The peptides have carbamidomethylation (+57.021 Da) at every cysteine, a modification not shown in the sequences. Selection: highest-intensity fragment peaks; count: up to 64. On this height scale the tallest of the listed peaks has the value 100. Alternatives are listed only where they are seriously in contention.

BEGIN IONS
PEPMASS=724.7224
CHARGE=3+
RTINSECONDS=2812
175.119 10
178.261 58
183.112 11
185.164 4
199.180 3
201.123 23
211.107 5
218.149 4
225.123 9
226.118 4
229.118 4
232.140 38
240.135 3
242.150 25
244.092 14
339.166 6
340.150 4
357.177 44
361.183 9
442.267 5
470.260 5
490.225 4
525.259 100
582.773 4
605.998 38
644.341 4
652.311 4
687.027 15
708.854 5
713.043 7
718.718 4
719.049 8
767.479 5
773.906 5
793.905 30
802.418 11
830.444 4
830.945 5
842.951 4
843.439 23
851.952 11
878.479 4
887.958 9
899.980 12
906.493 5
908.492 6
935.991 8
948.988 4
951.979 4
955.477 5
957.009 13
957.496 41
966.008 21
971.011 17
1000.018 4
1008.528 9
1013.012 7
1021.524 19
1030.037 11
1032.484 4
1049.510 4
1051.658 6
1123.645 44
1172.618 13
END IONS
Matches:
#1 IQDIVGILRDFGAQREEGR, very strong, 99%
Modified residues: none | Formula: C93H154N30O30 | Error: +0.3 ppm | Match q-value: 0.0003 | Protein match: 28S rRNA (cytosine(4447)-C(5))-methyltransferase (NOP2, P46087) | Position in protein: 243-261 | Observed mass: 2171.145 Da | Residues whose order the peaks leave open: I7-R9, F11-R15
Peak assignments:
y1: 175.119
internal DI-28: 201.123
b2-17: 225.123
internal DI: 229.118
y2: 232.140
b2: 242.150
internal QD: 244.092
b3-18: 339.166
b3-17: 340.150
b3: 357.177
y3: 361.183
a4: 442.267
b4: 470.260
y4: 490.225
y9^2: 525.259
y10^2: 582.773
y16^3: 605.998
y17^3: 644.341
y11-17^2: 652.311
y18^3: 687.027
y12-17^2: 708.854
p-18^3: 718.718
p-17^3: 719.049
y13^2: 773.906
y14-17^2: 793.905
y14^2: 802.418
y15-18^2: 842.951
y15-17^2: 843.439
y15^2: 851.952
y16-17^2: 899.980
b16^2: 906.493
y16^2: 908.492
y17-18^2: 957.009
y17-17^2: 957.496
y17^2: 966.008
b17^2: 971.011
y18-17^2: 1021.524
y18^2: 1030.037
y9-17: 1032.484
y9: 1049.510
b10: 1123.645

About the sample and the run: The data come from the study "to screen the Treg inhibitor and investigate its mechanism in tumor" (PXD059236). This one is from Homo sapiens. Recorded for this sample: strain: HEK293T expressing RUNX1-Clu-Myc; genotype: overexpression of RUNX1-Clu-Myc; treatment: MG132 then Lanatoside C; dose: MG132 5 µM; time: MG132 1 h, then Lanatoside C 6 h. Protease for the digest: trypsin. Instrument: Orbitrap Fusion Lumos, HCD.